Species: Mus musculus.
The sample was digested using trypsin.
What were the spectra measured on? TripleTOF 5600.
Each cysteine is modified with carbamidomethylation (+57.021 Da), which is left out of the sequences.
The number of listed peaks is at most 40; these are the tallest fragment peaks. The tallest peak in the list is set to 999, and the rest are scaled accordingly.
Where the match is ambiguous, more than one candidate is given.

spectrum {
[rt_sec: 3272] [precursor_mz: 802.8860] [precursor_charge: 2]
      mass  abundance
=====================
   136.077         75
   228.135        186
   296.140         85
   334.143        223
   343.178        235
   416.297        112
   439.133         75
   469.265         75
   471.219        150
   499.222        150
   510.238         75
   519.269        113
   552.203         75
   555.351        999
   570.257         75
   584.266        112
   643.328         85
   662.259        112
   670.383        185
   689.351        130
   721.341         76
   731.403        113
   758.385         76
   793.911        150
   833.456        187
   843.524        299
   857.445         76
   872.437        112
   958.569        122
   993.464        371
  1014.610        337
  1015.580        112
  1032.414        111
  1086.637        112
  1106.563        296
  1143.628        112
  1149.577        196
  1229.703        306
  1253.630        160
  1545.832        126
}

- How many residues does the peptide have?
  A total of 13 residues.

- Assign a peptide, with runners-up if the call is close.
  TSYFLCYDPPTIK
Reliability: 0.99

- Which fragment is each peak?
  y5 555.351, y6 670.383, y7 833.456, y8 993.464, y9 1106.563, y10 1253.630, b4 499.222, b3-H2O 334.143, b8-H2O 1032.414, internal-CYD 439.133, imm(Y) 136.077